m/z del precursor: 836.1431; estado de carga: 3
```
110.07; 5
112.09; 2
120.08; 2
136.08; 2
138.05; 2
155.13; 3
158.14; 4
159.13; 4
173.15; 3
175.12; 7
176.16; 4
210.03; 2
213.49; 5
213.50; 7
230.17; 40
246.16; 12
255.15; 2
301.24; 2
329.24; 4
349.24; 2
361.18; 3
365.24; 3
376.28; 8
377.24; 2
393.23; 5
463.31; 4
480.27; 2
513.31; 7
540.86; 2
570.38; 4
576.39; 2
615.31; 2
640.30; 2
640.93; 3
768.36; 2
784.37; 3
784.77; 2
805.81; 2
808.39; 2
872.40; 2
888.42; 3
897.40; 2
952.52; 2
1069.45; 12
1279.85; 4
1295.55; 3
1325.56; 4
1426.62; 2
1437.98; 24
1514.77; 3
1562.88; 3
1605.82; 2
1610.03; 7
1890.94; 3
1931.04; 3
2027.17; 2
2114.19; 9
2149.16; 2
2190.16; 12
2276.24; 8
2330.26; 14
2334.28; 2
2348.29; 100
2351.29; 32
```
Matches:
1) (+229.16)-YSC(+57.02)QEGDK(+229.16)FK(+229.16)LSK(+229.16) 99%
Modifications: a TMT 6/10/11-plex tag on the N-terminus, carbamidomethylation on C3, a TMT 6/10/11-plex tag on K8, a TMT 6/10/11-plex tag on K10 and a TMT 6/10/11-plex tag on K13
Chemical formula: C101[13C]16H188N22[15N]4O31S
Precursor mass error: +0.1 ppm
Bond coverage: 10 of 12
Taxon: Homo sapiens
Precursor neutral mass: 2505.407 Da
Explained peaks: {"120.08": "immonium F", "136.08": "immonium Y", "230.17": "cleaved tag", "365.24": "a1", "376.28": "y1", "393.23": "b1", "463.31": "y2", "480.27": "b2", "540.86": "y5++", "576.39": "y3", "640.30": "b3", "768.36": "b4", "897.40": "b5", "1069.45": "b7", "1437.98": "y6", "1610.03": "y8", "1931.04": "b10", "2027.17": "y11", "2114.19": "y12"}

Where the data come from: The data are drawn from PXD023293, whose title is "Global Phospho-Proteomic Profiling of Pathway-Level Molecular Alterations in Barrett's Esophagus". This one is from Homo sapiens. Sample details: material: esophageal biopsy; multiplexed: Barrett's esophagus, paired adjacent normal and non-Barrett's control biopsies. Digestion was done with trypsin. Mass spectrometer used: Q Exactive HF-X. Where isotope peaks gave a fragment's charge, it was converted to its singly charged m/z.